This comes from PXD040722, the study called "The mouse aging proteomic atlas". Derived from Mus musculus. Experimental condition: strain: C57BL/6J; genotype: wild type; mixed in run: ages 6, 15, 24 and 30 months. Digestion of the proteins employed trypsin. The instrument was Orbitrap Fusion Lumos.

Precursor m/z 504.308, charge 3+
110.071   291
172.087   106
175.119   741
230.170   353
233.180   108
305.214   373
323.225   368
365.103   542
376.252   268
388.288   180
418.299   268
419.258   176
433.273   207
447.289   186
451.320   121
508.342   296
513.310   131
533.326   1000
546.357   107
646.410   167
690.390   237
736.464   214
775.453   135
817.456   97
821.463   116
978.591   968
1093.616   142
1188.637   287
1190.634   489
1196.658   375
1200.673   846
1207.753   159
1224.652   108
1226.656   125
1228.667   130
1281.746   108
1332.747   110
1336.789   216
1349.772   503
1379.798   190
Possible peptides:
1) (tmtpro)-IDLEK(tmtpro)ER	80%
2) (tmtpro)-LDLEERK(tmtpro)	20%
Another sequence also explains some of the peaks.
Fragment assignments for the leading candidate: 175.119 -> y1 | 305.214 -> whole tag | 418.299 -> b1 | 533.326 -> b2 | 646.410 -> b3 | 736.464 -> y3 | 775.453 -> b4 | 978.591 -> y5 | 1093.616 -> y6 | 1207.753 -> b5 | 1336.789 -> b6